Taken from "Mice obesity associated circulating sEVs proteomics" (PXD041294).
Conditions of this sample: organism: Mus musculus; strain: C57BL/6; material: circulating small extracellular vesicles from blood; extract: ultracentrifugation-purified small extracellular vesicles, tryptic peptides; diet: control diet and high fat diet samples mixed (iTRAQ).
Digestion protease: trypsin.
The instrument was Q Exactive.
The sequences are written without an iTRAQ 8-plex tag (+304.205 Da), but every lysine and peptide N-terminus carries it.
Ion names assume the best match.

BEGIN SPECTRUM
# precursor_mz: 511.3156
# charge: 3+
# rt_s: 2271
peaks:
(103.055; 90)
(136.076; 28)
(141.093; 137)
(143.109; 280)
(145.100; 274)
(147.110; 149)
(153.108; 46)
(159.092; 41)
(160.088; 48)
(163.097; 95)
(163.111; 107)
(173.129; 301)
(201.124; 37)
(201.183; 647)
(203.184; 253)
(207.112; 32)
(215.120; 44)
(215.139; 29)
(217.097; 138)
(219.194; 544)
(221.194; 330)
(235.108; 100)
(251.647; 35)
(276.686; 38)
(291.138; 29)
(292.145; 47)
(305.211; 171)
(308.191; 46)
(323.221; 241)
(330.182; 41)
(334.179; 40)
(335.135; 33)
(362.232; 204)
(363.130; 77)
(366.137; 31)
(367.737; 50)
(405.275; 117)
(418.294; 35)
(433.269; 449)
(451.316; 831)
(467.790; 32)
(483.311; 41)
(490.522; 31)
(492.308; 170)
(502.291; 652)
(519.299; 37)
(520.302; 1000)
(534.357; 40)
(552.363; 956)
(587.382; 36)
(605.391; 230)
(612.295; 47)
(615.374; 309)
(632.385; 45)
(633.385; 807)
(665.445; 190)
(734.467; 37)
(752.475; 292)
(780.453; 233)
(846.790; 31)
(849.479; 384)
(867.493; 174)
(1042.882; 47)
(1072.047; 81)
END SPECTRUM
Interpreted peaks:
- 451.316: y1 +K
- 552.363: y2 +T
- 276.686: y2^2
- 665.445: y3 +L
- 752.475: y4 +S
- 362.232: b1 +G
- 433.269: b2 +A
- 520.302: b3 +S
- 633.385: b4 +L
- 780.453: b5 +F
- 534.357: y2-H2O
- 734.467: y4-H2O
- 367.737: y4-H2O^2
- 502.291: b3-H2O
- 615.374: b4-H2O
- 849.479: b6-H2O
- 405.275: a2
- 492.308: a3
- 605.391: a4
- 173.129: int. SL-CO
- 201.124: int. SL
- 207.112: int. FS-CO
- 215.139: int. LT
- 217.097: int. FS-H2O
- 235.108: int. FS
- 305.211: tag ion
Ranking:
1) GASLFSLTK: confident
Elemental formula: C56[13C]14H118N16[15N]2O19 | Theoretical neutral mass: 1530.9231 Da | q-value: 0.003